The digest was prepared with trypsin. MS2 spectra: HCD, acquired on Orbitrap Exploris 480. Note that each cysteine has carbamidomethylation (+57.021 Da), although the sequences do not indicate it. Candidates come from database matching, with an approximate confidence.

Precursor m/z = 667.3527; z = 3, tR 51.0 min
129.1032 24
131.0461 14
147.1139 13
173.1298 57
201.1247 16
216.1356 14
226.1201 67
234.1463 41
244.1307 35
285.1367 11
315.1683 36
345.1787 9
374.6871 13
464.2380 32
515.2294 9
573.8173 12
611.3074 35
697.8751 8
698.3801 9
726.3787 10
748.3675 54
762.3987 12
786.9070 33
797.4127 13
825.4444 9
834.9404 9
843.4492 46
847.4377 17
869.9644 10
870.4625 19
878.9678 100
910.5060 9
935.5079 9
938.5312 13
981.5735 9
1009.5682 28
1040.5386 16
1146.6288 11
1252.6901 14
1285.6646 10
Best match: (carb)-SIAIMRPNNLVHFTESK (highly likely)
PTMs: carbamylation on the N-terminus
Precursor mass error: +2.7 ppm
Explained intensity: 76%
Cleavages seen: 12 of 16
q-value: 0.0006
Stretches of unproven order: M5-R6, P7-N9, T14-E15
Fragment matches: 129.1032 [y1-H2O], 131.0461 [b1], 147.1139 [y1], 216.1356 [a2], 226.1201 [b2-H2O], 234.1463 [y2], 244.1307 [b2], 285.1367 [int(HF)], 315.1683 [b3], 345.1787 [y3-H2O], 374.6871 [y6++], 464.2380 [y4], 515.2294 [int(HFTE)], 611.3074 [y5], 748.3675 [y6], 786.9070 [y13++], 834.9404 [y14-NH3++], 843.4492 [y14++], 847.4377 [y7], 869.9644 [y15-H2O++], 870.4625 [y15-NH3++], 878.9678 [y15++], 935.5079 [y16++], 1040.5386 [b9], 1252.6901 [b11], 1285.6646 [y11]